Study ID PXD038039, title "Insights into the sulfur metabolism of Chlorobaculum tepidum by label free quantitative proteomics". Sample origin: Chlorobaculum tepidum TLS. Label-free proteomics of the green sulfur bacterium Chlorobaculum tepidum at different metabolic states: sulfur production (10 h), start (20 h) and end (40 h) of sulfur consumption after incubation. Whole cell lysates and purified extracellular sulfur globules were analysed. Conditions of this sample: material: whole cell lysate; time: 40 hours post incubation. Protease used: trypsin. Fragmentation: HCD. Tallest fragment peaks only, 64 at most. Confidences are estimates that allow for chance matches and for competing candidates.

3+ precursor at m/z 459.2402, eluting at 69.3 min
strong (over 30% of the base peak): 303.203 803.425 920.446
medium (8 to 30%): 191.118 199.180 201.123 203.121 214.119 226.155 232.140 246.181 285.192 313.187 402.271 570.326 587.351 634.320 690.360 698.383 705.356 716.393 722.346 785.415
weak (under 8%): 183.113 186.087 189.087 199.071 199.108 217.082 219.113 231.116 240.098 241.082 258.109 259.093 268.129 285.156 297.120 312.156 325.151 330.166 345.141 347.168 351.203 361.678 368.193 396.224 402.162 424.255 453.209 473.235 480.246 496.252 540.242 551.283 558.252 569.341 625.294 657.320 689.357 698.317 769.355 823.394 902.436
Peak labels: 496.252 [y4], 625.294 [y5], 722.346 [y6], 361.678 [y6++], 823.394 [y7], 920.446 [y8], 231.116 [b2], 902.436 [y8-H2O], 203.121 [a2]
Suggested sequence: VMPKPTPESSFR
Posterior probability: 0.99
PTMs: none | Mass error: +1.6 ppm | Bond coverage: 6 of 11 | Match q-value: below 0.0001 | From protein: DUF4412 domain-containing protein (CT1489, Q8KCD3) | Order not fixed by the main ion series: V1-M2, P3-K4, S9-R12
Apparently also in the isolation window: FAM[Oxidation]AEGFK [z=2] - 219.113 [b2], 351.203 [y3], 480.246 [y4], 551.283 [y5], 698.317 [y6], 769.355 [y7]